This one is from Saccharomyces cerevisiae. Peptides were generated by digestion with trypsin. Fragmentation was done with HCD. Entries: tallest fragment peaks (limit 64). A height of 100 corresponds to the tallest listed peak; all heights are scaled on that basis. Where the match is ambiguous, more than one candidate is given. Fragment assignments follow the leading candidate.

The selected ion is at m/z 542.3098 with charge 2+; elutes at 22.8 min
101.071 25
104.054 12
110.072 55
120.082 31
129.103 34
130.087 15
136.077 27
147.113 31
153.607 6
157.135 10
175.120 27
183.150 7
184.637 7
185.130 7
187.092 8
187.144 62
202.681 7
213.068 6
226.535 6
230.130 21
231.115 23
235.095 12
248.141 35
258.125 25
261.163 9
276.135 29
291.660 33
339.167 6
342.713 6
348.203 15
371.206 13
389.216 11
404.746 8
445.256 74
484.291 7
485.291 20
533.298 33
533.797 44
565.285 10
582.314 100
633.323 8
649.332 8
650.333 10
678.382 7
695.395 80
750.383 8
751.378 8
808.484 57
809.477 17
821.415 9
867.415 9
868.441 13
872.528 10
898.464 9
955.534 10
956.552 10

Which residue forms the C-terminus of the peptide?
Arginine, i.e. R.

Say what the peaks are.
y1 +R = 175.12, y4 +GNV = 445.26, y5 +H = 582.31, y5²⁺ = 291.66, y6 +L = 695.40, y6²⁺ = 348.20, y7 +I = 808.48, y7²⁺ = 404.75, b2 +QF = 276.14, b3 +I = 389.22, y5-NH3 = 565.29, b2-H2O = 258.13, b3-H2O = 371.21, b4-H2O = 484.29, b6-H2O = 678.38, a1 = 101.07, a2 = 248.14, precursor-H2O²⁺ = 533.30, precursor-NH3²⁺ = 533.80, int FI = 261.16, immonium H = 110.07, immonium F = 120.08

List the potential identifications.
QFILHGNVR
Confidence: 99%
Could also be: nothing close

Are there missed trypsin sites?
No site was missed.

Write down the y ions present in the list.
y1, y4, y5, y6 and y7.

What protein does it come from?
Small ribosomal subunit protein uS4m (NAM9, P27929), residues 123 to 131.

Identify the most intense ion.
The peak at m/z 582.314 comes from y5, that is, the last 5 residues (HGNVR), charge 1+.